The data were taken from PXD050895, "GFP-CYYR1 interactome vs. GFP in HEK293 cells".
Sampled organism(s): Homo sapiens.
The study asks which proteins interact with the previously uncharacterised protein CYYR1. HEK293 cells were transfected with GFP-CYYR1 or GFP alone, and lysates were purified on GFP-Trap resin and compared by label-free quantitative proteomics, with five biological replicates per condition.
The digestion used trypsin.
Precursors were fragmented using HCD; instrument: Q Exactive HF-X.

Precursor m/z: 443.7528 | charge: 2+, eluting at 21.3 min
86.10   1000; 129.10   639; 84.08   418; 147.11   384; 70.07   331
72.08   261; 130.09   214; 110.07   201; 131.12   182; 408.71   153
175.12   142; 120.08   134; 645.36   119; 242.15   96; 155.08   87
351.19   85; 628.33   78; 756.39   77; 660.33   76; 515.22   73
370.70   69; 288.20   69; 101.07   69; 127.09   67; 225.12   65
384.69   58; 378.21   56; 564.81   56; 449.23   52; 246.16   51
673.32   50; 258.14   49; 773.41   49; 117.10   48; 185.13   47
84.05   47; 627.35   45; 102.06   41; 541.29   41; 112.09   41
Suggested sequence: IQQQLEK (prob. 70%) / LQQQLEK (prob. 25%)
These differ only by I and L, which have the same mass.
Annotation for the leading candidate:
immonium E-H2O	84.05
immonium K-NH3	84.08
immonium L/I	86.10
immonium Q	101.07
immonium E	102.06
y1-H2O+	129.10
y1-NH3+	130.09
y1+	147.11
b2-NH3+	225.12
b2+	242.15
y2-H2O+	258.14
y6-H2O++	378.21
y5-H2O+	627.35
y5-NH3+	628.33
y5+	645.36
y6-NH3+	756.39
y6+	773.41